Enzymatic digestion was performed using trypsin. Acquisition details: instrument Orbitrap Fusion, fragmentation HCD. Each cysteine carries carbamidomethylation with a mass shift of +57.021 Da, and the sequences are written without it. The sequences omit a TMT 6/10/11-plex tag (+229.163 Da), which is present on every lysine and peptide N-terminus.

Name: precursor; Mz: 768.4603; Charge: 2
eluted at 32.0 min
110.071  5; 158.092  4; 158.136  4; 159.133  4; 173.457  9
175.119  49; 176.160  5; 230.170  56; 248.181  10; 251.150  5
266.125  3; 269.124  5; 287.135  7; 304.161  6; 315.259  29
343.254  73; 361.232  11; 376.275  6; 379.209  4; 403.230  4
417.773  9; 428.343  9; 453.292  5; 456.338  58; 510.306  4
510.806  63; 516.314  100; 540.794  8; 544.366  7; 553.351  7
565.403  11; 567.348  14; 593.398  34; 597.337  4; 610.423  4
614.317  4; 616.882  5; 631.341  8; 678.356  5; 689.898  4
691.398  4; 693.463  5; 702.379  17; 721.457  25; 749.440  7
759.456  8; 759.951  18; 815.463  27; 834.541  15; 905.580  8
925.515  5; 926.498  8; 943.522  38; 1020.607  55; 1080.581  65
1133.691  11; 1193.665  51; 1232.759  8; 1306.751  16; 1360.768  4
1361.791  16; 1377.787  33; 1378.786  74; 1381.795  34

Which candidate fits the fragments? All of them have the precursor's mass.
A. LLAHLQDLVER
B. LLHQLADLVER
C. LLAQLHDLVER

(B)
b and y ion matches: 20 for A, 27 for B and 20 for C.

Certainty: confident, 99%
Peak identities:
- Imm-H, 110.07
- y1-NH3+, 158.09
- y1+, 175.12
- tag ion, 230.17
- int. LH, 251.15
- int. HQ, 266.13
- y2-NH3+, 287.14
- y2+, 304.16
- a1+, 315.26
- b1+, 343.25
- int. LHQ, 379.21
- y3+, 403.23
- b5++, 417.77
- a2+, 428.34
- b6++, 453.29
- b2+, 456.34
- b7++, 510.81
- y4+, 516.31
- y9++, 540.79
- a3+, 565.40
- b8++, 567.35
- b3+, 593.40
- y10++, 597.34
- y5-NH3+, 614.32
- b9++, 616.88
- y5+, 631.34
- a4+, 693.46
- y6+, 702.38
- b4+, 721.46
- precursor-H2O++, 759.46
- precursor-NH3++, 759.95
- y7+, 815.46
- b5+, 834.54
- b6+, 905.58
- y8-H2O+, 925.52
- y8-NH3+, 926.50
- y8+, 943.52
- b7+, 1020.61
- y9+, 1080.58
- b8+, 1133.69
- y10+, 1193.67
- b9+, 1232.76
- b10+, 1361.79